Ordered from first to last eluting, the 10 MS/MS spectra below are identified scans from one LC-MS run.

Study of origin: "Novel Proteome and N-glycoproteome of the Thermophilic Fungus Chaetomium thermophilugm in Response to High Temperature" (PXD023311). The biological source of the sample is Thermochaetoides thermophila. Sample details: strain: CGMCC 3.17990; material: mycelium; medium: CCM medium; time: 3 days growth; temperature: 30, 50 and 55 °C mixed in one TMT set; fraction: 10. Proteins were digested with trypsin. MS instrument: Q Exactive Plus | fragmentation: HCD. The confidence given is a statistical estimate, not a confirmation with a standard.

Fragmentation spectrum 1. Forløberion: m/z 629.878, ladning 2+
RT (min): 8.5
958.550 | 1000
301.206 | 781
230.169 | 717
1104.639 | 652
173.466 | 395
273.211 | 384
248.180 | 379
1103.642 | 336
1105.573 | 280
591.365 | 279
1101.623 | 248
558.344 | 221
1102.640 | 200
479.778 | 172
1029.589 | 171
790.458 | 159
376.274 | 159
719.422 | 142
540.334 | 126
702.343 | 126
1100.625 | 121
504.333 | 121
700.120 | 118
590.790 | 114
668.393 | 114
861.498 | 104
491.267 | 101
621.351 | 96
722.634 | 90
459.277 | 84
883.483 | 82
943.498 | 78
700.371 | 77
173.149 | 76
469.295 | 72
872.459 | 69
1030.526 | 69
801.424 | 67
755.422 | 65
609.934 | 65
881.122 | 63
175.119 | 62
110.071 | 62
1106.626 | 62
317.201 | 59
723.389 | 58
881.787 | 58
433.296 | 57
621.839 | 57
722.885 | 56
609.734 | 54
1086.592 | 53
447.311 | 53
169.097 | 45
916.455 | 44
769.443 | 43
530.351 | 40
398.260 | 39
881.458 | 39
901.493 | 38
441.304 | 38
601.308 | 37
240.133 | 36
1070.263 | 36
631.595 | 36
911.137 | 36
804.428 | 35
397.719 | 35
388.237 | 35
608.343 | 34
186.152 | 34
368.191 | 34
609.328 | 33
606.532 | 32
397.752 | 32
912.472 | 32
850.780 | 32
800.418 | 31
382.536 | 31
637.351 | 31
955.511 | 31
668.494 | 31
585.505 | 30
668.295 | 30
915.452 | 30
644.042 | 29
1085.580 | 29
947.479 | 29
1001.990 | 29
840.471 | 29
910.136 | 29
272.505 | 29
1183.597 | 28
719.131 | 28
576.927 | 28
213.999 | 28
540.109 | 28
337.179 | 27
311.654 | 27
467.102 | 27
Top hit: [TMT6plex]-APAAQSGAK[TMT6plex]
Match confidence: near certain, 99%
Theoretical neutral mass: 1257.7447 Da; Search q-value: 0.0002; Taxon: Chaetomium thermophilum; Neutral mass: 1257.741 Da
Annotated peaks:
230.169	whole tag
240.133	int(PAA)
273.211	a1
301.206	b1
368.191	int(PAAQ)
376.274	y1
398.260	b2
441.304	a3
447.311	y2
469.295	b3
479.778	y8++
504.333	y3
540.334	b4
591.365	y4
668.393	b5
719.422	y5
755.422	b6
790.458	y6
861.498	y7
883.483	b8
958.550	y8
Likely interfering peptide: [TMT6plex]-SAAVPNASGTR (2+), giving y1 175.119, b2 388.237, b3 459.277, b4 558.344, b6 769.443, y8 801.424, b7 840.471, y9 872.459, y10 943.498, b10 1085.580

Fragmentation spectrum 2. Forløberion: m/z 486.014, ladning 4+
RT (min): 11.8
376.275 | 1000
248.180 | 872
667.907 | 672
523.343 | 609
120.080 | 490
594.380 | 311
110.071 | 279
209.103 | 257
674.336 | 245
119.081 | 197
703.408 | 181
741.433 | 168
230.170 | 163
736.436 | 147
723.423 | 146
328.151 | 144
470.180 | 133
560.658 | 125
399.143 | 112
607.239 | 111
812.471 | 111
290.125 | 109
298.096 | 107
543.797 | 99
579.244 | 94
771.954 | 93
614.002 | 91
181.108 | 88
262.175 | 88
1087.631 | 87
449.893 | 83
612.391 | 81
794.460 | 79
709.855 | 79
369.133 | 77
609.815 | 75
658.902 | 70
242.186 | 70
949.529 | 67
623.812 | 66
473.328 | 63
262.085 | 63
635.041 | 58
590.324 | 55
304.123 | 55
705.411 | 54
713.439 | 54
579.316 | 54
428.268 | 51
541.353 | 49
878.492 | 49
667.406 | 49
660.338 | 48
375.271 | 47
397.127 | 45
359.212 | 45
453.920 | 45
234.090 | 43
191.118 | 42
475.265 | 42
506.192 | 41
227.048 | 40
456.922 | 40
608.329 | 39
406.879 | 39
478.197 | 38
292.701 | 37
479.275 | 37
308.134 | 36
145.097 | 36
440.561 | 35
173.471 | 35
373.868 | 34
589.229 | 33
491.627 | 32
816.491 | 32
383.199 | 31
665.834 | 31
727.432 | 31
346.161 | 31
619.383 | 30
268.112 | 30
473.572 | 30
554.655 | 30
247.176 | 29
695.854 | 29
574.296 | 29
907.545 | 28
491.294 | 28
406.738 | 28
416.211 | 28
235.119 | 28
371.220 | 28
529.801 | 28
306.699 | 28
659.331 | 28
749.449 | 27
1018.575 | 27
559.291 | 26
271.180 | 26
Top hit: [TMT6plex]-TC[Carbamidomethyl]HAHPTLAEAFK[TMT6plex]
Match confidence: near certain, 98%
Theoretical neutral mass: 1940.0344 Da; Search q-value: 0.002; Taxon: Chaetomium thermophilum; Neutral mass: 1940.027 Da
Annotated peaks:
110.071	imm. H
120.080	imm. F
230.170	whole tag
262.175	y2++
346.161	int(HAH)
369.133	int(C[Carbamidomethyl]HA)
376.275	y1
383.199	b8+++
406.879	b9+++
449.893	b10+++
473.572	b11+++
506.192	int(C[Carbamidomethyl]HAH)
523.343	y2
574.296	b8++
594.380	y3
609.815	b9++
674.336	b10++
705.411	y4-H2O
709.855	b11++
723.423	y4
794.460	y5
907.545	y6
1087.631	y8-H2O

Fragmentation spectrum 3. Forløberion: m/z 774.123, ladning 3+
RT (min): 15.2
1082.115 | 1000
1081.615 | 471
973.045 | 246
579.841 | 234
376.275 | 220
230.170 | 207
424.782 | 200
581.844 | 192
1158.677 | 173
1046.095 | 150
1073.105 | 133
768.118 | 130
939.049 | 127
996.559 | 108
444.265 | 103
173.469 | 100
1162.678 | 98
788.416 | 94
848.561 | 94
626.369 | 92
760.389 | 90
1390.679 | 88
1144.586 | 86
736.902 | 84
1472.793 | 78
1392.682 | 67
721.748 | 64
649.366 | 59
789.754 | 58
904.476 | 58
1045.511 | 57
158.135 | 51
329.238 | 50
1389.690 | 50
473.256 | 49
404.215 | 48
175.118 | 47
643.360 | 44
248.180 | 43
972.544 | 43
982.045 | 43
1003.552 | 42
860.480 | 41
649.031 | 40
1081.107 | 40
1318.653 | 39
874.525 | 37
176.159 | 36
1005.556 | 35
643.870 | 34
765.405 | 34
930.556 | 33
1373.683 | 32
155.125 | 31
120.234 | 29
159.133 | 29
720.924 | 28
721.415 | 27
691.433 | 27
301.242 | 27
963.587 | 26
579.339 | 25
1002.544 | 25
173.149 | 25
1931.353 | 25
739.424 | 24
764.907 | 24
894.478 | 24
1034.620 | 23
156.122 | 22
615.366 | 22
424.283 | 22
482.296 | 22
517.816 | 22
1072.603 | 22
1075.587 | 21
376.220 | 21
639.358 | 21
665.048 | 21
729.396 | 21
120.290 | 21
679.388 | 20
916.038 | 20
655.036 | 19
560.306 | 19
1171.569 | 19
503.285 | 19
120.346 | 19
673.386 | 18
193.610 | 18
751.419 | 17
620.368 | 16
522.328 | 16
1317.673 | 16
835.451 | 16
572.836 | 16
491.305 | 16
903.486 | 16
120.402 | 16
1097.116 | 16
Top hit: [TMT6plex]-VDEK[TMT6plex]LDQADK[TMT6plex]DK[TMT6plex]
Match confidence: near certain, 99%
Theoretical neutral mass: 2319.3457 Da; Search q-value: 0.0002; Taxon: Chaetomium thermophilum; Neutral mass: 2319.347 Da
Annotated peaks:
230.170	whole tag
301.242	a1
329.238	b1
376.275	y1
424.782	y3++
444.265	b2
482.296	y4++
491.305	y2
517.816	y5++
522.328	b5++
572.836	y6-H2O++
579.841	b6++
581.844	y6++
626.369	y10+++
639.358	y7++
643.870	b7++
679.388	b8++
736.902	b9++
768.118	prec-H2O+++
848.561	y3
874.525	y9++
930.556	b4
939.049	y10++
963.587	y4
973.045	b11++
996.559	y11++
1034.620	y5
1158.677	b6
1162.678	y6
1472.793	b9

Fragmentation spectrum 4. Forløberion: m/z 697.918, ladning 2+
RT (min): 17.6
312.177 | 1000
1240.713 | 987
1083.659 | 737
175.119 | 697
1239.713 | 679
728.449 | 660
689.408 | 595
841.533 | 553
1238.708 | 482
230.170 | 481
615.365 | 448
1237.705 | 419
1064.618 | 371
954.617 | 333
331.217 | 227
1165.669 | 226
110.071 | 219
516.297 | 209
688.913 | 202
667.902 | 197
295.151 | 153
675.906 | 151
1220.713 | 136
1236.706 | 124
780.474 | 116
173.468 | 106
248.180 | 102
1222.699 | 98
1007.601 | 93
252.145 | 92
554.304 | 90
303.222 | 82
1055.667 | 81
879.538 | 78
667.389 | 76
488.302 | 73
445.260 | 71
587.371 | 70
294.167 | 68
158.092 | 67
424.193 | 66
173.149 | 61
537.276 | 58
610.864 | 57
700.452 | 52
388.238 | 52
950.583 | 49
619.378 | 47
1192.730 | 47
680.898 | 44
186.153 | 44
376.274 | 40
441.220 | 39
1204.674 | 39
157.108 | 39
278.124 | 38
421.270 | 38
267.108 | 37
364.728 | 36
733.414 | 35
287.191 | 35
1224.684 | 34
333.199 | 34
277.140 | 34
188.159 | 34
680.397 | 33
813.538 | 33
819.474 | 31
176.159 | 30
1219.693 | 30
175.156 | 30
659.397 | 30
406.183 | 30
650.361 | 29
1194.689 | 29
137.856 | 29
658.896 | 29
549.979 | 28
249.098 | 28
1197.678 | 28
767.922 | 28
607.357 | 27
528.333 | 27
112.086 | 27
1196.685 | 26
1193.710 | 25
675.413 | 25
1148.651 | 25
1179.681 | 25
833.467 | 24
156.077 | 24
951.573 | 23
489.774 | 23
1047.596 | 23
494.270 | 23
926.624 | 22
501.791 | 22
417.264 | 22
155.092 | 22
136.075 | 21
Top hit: [TMT6plex]-TGGAVIILEHR
Match confidence: near certain, 99%
Theoretical neutral mass: 1393.8244 Da; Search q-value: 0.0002; Taxon: Chaetomium thermophilum; Neutral mass: 1393.821 Da
Annotated peaks:
110.071	imm. H
112.086	imm. R-NH3
157.108	y1-H2O
158.092	y1-NH3
175.119	y1
230.170	whole tag
249.098	int(EH-H2O)
267.108	int(EH)
294.167	y2-H2O
295.151	y2-NH3
303.222	a1
312.177	y2
331.217	b1
388.238	b2
417.264	a3
424.193	y3-NH3
441.220	y3
445.260	b3
488.302	a4
516.297	b4
537.276	y4-NH3
554.304	y4
587.371	a5
610.864	b10++
615.365	b5
650.361	y5-NH3
667.389	y5
688.913	prec-H2O++
689.408	prec-NH3++
700.452	a6
728.449	b6
780.474	y6
813.538	a7
841.533	b7
879.538	y7
926.624	a8
950.583	y8
954.617	b8
1007.601	y9
1047.596	y10-NH3
1055.667	a9
1064.618	y10
1083.659	b9
1192.730	a10
1220.713	b10

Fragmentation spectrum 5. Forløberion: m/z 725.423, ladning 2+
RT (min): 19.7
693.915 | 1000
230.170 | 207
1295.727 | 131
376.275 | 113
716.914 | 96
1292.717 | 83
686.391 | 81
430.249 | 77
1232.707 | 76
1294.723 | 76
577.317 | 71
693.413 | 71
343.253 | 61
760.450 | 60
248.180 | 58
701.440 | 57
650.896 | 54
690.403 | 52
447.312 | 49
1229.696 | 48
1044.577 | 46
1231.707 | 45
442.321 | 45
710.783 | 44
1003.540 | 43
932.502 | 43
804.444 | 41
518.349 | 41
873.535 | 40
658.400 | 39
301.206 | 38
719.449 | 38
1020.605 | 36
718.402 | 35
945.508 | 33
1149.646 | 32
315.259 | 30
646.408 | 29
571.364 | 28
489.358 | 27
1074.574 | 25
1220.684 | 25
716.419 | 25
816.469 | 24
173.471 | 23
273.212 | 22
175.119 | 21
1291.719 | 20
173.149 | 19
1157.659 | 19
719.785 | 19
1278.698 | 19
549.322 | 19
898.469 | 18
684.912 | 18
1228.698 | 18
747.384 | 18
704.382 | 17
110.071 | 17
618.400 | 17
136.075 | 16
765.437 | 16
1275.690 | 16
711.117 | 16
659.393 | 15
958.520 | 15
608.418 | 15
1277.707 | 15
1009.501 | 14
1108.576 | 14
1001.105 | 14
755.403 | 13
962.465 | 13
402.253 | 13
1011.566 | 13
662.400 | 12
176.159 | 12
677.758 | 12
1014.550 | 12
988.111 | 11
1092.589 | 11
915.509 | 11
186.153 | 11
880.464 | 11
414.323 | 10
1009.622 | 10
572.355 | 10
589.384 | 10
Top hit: [TMT6plex]-AEFLNQAAK[TMT6plex]
Match confidence: near certain, 99%
Theoretical neutral mass: 1448.8393 Da; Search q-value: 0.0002; Taxon: Chaetomium thermophilum; Neutral mass: 1448.831 Da
Annotated peaks:
230.170	whole tag
273.212	a1
301.206	b1
376.275	y1
402.253	a2
430.249	b2
447.312	y2
518.349	y3
549.322	a3
577.317	b3
646.408	y4
690.403	b4
716.419	prec-H2O++
716.914	prec-NH3++
760.450	y5
804.444	b5
873.535	y6
932.502	b6
1003.540	b7
1020.605	y7
1074.574	b8
1149.646	y8

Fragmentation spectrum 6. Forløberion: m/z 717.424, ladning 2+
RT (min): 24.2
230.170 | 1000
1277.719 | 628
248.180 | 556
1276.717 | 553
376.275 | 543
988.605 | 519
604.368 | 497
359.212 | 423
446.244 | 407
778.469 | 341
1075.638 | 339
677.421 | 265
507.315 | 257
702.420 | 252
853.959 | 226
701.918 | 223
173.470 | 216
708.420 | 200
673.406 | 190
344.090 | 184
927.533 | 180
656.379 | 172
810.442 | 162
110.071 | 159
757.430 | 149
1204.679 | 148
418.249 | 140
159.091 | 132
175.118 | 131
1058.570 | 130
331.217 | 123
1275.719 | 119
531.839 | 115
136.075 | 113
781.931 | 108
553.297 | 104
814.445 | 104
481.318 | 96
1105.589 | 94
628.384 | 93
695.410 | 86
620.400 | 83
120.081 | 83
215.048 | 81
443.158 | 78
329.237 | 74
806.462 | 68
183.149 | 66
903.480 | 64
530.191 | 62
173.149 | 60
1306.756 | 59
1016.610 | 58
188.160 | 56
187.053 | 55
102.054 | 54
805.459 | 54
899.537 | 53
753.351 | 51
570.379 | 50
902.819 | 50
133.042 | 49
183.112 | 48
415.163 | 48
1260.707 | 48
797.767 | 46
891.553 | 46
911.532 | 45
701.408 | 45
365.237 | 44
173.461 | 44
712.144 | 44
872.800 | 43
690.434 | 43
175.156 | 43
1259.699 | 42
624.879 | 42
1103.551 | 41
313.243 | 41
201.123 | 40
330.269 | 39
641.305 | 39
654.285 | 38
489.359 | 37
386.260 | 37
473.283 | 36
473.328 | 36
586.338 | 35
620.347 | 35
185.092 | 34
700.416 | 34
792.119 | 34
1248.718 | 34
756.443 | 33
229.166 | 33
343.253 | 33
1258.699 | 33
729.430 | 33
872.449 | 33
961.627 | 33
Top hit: [TMT6plex]-ESPITGLMK[TMT6plex]
Match confidence: near certain, 99%
Theoretical neutral mass: 1432.8365 Da; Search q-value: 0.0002; Taxon: Chaetomium thermophilum; Neutral mass: 1432.833 Da
Annotated peaks:
102.054	imm. E
230.170	whole tag
331.217	a1
359.212	b1
376.275	y1
418.249	a2
446.244	b2
507.315	y2
620.400	y3
628.384	a4
656.379	b4
677.421	y4
708.420	prec-H2O++
729.430	a5
757.430	b5
778.469	y5
814.445	b6
891.553	y6
899.537	a7
927.533	b7
988.605	y7
1058.570	b8
1075.638	y8

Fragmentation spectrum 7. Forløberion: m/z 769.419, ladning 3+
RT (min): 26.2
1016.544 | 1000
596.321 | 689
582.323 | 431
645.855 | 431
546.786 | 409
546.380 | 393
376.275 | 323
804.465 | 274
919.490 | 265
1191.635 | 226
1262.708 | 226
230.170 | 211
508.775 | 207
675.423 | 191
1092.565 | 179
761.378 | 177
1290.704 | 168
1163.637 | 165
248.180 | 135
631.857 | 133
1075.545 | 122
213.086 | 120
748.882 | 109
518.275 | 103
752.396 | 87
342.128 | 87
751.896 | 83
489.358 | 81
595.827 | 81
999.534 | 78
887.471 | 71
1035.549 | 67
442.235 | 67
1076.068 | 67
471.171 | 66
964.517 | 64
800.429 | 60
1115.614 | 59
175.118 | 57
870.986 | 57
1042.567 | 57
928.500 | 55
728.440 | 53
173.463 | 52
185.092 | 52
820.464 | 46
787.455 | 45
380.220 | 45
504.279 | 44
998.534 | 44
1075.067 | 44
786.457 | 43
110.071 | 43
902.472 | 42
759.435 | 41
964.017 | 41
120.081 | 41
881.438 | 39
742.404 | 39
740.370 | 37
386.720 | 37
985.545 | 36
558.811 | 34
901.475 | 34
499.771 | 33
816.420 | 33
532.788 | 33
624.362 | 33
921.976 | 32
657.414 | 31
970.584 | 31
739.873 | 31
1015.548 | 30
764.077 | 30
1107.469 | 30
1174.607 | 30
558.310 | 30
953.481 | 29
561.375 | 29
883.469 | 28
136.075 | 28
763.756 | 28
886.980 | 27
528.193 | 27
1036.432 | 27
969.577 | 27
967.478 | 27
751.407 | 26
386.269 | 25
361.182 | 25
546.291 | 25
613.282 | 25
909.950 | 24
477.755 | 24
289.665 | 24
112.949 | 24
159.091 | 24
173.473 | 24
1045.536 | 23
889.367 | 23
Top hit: [TMT6plex]-RFPEFEGVVPDEEGLK[TMT6plex]
Match confidence: near certain, 99%
Theoretical neutral mass: 2305.2360 Da; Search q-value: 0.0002; Taxon: Chaetomium thermophilum; Neutral mass: 2305.235 Da
Annotated peaks:
120.081	imm. F
185.092	int(PD-CO)
213.086	int(PD)
230.170	whole tag
342.128	int(PDE)
376.275	y1
380.220	b4++
386.269	b1
471.171	int(PDEE)
489.358	y2
499.771	y7-H2O++
508.775	y7++
518.275	b6++
528.193	int(PDEEG)
546.380	y3
546.786	b7++
558.310	y8++
558.811	y8++ M+1
596.321	b8++
645.855	b9++
657.414	y4-H2O
675.423	y4
742.404	b4-NH3
751.896	b11++
752.396	b11++ M+1
759.435	b4
786.457	y5-H2O
804.465	y5
816.420	b12++
901.475	y6-H2O
902.472	y6-NH3
919.490	y6
998.534	y7-H2O
1016.544	y7
1035.549	b6
1075.545	b7-NH3
1092.565	b7
1115.614	y8
1163.637	a8
1174.607	b8-NH3
1191.635	b8
1262.708	a9
1290.704	b9

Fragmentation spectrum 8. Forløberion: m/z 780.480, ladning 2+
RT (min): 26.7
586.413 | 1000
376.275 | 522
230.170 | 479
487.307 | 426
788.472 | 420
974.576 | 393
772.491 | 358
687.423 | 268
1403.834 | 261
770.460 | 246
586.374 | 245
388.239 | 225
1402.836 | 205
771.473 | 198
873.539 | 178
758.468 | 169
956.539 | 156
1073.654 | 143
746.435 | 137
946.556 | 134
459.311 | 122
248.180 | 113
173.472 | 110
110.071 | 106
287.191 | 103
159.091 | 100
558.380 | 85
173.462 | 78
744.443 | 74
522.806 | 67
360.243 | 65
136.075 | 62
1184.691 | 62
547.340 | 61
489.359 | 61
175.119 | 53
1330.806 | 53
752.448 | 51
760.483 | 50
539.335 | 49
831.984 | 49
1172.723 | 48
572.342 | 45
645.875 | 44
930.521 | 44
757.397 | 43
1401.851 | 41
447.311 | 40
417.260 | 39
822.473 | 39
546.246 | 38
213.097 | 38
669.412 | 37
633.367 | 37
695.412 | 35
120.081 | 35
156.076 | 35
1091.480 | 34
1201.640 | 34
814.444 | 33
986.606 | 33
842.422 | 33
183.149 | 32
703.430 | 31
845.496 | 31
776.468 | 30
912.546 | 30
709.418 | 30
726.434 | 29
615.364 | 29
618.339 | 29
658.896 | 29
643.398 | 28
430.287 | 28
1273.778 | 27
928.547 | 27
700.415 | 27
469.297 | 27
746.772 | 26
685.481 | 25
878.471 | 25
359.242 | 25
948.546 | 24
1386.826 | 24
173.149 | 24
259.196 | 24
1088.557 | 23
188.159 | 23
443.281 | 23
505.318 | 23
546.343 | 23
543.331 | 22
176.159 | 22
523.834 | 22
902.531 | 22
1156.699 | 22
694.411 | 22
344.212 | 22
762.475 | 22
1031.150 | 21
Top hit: [TMT6plex]-GTVVTTWPLK[TMT6plex]
Match confidence: near certain, 99%
Theoretical neutral mass: 1558.9489 Da; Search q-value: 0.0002; Taxon: Chaetomium thermophilum; Neutral mass: 1558.945 Da
Annotated peaks:
159.091	imm. W
230.170	whole tag
259.196	a1
287.191	b1
360.243	a2
376.275	y1
388.239	b2
459.311	a3
469.297	b3-H2O
487.307	b3
489.359	y2
558.380	a4
586.374	b4
586.413	y3
669.412	b5-H2O
687.423	b5
770.460	b6-H2O
771.473	prec-H2O++
772.491	y4
788.472	b6
873.539	y5
956.539	b7-H2O
1073.654	y7
1172.723	y8
1184.691	b9
1273.778	y9

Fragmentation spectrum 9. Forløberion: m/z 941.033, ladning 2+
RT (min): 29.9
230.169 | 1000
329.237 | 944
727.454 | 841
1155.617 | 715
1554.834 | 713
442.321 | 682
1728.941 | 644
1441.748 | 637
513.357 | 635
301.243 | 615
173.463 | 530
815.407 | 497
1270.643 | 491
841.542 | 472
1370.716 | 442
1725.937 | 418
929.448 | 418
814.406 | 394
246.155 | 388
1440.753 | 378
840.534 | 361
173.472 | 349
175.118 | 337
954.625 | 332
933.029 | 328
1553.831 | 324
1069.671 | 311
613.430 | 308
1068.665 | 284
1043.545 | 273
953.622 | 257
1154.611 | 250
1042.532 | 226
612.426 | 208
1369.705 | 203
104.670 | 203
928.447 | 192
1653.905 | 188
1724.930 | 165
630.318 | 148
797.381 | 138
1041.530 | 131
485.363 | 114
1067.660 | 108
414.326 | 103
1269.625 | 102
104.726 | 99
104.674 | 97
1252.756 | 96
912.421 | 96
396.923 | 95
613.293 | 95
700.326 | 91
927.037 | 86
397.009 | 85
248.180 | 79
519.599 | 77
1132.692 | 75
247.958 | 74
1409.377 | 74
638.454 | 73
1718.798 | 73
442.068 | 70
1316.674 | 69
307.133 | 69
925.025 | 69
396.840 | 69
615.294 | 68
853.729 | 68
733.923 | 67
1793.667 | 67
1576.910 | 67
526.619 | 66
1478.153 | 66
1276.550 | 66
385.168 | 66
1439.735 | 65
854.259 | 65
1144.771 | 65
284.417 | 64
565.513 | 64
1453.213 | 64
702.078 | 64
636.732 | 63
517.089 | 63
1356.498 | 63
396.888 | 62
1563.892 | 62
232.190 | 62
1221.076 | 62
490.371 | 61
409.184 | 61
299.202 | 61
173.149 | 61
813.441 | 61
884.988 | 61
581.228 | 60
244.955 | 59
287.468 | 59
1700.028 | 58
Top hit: [TMT6plex]-VLAVDLLNPSPASEAR
Match confidence: near certain, 99%
Theoretical neutral mass: 1880.0570 Da; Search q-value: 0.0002; Taxon: Chaetomium thermophilum; Neutral mass: 1880.051 Da
Annotated peaks:
175.118	y1
230.169	whole tag
246.155	y2
301.243	a1
329.237	b1
385.168	int(PASE)
414.326	a2
442.321	b2
485.363	a3
513.357	b3
612.426	b4
613.293	y6-NH3
630.318	y6
700.326	y7-NH3
727.454	b5
797.381	y8-NH3
814.406	y8
840.534	b6
928.447	y9
953.622	b7
1041.530	y10
1067.660	b8
1154.611	y11
1269.625	y12
1439.735	y14

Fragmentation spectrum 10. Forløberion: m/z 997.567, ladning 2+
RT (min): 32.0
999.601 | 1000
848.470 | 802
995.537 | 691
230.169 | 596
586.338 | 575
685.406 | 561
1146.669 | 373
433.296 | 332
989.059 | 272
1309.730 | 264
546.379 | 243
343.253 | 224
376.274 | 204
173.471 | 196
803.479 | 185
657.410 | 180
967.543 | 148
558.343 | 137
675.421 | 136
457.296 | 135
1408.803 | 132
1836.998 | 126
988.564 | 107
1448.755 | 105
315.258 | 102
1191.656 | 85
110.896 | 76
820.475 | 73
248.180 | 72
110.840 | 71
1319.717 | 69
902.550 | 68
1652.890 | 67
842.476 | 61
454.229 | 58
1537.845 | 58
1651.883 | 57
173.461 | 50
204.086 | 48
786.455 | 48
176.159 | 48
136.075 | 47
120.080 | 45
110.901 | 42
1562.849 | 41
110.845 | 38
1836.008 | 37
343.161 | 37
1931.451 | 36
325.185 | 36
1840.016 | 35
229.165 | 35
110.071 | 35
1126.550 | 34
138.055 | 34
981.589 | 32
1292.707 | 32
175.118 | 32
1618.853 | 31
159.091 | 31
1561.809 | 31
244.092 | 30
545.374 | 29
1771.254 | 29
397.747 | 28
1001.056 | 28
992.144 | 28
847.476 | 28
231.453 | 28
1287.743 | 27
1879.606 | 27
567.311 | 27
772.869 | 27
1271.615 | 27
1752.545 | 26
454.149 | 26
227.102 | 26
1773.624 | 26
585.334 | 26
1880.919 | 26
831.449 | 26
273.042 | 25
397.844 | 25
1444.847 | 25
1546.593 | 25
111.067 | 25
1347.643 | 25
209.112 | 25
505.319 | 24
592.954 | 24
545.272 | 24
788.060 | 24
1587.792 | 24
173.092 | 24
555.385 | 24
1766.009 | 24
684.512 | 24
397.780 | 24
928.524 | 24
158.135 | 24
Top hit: [TMT6plex]-LNEVYFPVQELGK[TMT6plex]
Match confidence: near certain, 99%
Theoretical neutral mass: 1993.1290 Da; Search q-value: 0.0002; Taxon: Chaetomium thermophilum; Neutral mass: 1993.119 Da
Annotated peaks:
120.080	imm. F
136.075	imm. Y
230.169	whole tag
244.092	int(NE)
315.258	a1
325.185	int(PVQ)
343.161	int(NEV)
343.253	b1
376.274	y1
433.296	y2
454.229	int(PVQE)
457.296	b2
546.379	y3
558.343	a3
567.311	int(PVQEL)
586.338	b3
657.410	y4-H2O
675.421	y4
685.406	b4
786.455	y5-NH3
803.479	y5
820.475	a5
831.449	b5-NH3
848.470	b5
902.550	y6
967.543	a6
981.589	y7-H2O
988.564	prec-H2O++
989.059	prec-NH3++
995.537	b6
999.601	y7
1146.669	y8
1191.656	b8
1292.707	y9-NH3
1309.730	y9
1319.717	b9
1408.803	y10
1448.755	b10
1537.845	y11
1618.853	b12
1651.883	y12
1652.890	y12 M+1